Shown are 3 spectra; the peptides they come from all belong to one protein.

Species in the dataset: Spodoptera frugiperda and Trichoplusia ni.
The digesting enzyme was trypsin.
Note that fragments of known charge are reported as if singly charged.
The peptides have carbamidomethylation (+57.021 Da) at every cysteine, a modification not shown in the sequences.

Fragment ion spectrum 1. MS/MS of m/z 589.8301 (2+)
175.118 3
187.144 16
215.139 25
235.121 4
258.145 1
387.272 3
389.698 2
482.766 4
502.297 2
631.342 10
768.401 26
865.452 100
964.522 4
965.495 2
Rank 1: TLVPHEDVIR
Confidence: very strong
Runners-up: nothing close
Assignments: 175.118 y1 | 187.144 a2 | 215.139 b2 | 235.121 internal-PH | 387.272 y3 | 482.766 y8^2 | 502.297 y4 | 631.342 y5 | 768.401 y6 | 865.452 y7 | 964.522 y8

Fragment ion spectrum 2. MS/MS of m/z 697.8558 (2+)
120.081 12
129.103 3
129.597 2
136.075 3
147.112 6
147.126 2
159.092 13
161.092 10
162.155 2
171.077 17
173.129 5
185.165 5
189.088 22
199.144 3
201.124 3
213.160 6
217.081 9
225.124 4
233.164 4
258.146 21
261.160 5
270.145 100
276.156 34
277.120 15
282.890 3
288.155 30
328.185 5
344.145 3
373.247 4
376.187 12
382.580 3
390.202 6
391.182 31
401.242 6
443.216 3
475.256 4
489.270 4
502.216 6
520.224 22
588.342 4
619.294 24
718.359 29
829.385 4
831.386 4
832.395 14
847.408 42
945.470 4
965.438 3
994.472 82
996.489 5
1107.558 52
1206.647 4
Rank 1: STVLFEVVEN(deam)EK
Confidence: very strong
Runners-up: nothing close
Assignments: 120.081 immonium F | 129.103 y1-18 | 147.112 y1 | 161.092 a2 | 171.077 b2-18 | 173.129 internal-TV-28 | 185.165 internal-VL-28 | 189.088 b2 | 199.144 internal-VV | 201.124 internal-TV | 213.160 internal-VL | 233.164 internal-LF-28 | 258.146 y2-18 | 261.160 internal-LF | 270.145 b3-18 | 276.156 y2 | 277.120 internal-FE | 288.155 b3 | 328.185 internal-EVV | 344.145 internal-VEN(deam) | 373.247 a4 | 376.187 internal-FEV | 390.202 internal-LFE | 391.182 y3 | 401.242 b4 | 443.216 internal-VVEN(deam) | 475.256 internal-FEVV | 489.270 internal-VLFE | 502.216 y4-18 | 520.224 y4 | 619.294 y5 | 718.359 y6 | 829.385 y7-18 | 847.408 y7 | 994.472 y8 | 1107.558 y9

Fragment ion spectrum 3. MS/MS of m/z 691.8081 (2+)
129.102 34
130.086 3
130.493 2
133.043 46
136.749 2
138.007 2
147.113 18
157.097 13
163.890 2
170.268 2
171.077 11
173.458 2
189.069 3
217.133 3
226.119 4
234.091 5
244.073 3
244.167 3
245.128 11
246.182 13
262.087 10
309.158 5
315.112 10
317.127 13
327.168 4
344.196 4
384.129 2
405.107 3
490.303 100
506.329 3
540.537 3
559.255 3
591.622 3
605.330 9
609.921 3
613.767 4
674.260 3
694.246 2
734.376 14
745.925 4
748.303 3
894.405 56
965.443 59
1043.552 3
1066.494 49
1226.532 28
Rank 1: GVCTACEDPFVK
Confidence: very strong
Runners-up: nothing close
Assignments: 129.102 a2 | 130.086 y1-17 | 133.043 immonium C(cam) | 147.113 y1 | 157.097 b2 | 217.133 internal-PF-28 | 234.091 internal-CT-28 | 245.128 internal-PF | 246.182 y2 | 262.087 internal-CT | 317.127 b3 | 344.196 internal-PFV | 405.107 internal-CED | 490.303 y4 | 605.330 y5 | 613.767 y10^2 | 734.376 y6 | 894.405 y7 | 965.443 y8 | 1066.494 y9 | 1226.532 y10

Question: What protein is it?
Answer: Uncharacterized protein C05D11.1-like (LOC113501061, A0A7E5WAX2, Trichoplusia ni).

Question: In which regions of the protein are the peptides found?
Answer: GVCTACEDPFVK (239-250), TLVPHEDVIR (593-602), STVLFEVVENEK (901-912).

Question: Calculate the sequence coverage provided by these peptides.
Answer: 34 of 1004 residues (3%).